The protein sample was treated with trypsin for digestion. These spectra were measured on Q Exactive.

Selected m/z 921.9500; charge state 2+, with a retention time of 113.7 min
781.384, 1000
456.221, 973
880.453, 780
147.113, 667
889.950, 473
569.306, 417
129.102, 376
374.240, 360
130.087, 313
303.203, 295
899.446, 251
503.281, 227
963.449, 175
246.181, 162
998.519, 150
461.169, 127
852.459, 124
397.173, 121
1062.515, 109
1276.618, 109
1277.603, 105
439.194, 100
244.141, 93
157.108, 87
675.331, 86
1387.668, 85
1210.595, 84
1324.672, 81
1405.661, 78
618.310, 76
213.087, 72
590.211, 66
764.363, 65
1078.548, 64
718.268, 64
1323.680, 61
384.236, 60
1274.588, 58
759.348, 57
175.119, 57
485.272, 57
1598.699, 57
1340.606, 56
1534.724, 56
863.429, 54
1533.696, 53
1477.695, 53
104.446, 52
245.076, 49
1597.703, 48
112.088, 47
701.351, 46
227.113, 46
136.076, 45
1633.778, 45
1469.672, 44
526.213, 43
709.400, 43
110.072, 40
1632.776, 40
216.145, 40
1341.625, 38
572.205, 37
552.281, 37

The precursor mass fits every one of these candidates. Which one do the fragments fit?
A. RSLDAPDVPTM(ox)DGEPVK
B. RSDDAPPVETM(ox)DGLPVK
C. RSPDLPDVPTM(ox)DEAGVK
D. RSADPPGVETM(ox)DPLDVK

Best fit: C

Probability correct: 0.99
What each peak is:
112.09 immonium R-NH3
129.10 y1-H2O
130.09 y1-NH3
147.11 y1
213.09 int. PD
216.15 a2
227.11 b2-NH3
244.14 b2
245.08 int. DE
246.18 y2
303.20 y3
374.24 y4
439.19 b4-NH3
456.22 b4
461.17 int. PTM(ox)D
485.27 y5-H2O
503.28 y5
552.28 b5-NH3
569.31 b5
590.21 int. PTM(ox)DE
618.31 y6
701.35 y7-CH4SO
764.36 b7-NH3
781.38 b7
852.46 a8
863.43 b8-NH3
880.45 b8
889.95 precursor-CH4SO++
899.45 y9-CH4SO
963.45 y9
998.52 y10-CH4SO
1062.52 y10
1078.55 b10
1210.60 y12-CH4SO
1274.59 y12
1276.62 b12-CH4SO
1323.68 y13-CH4SO
1324.67 y13-CH4SO iso1
1340.61 b12
1387.67 y13
1405.66 b13-CH4SO
1469.67 b13
1597.70 b15
1598.70 b15 iso1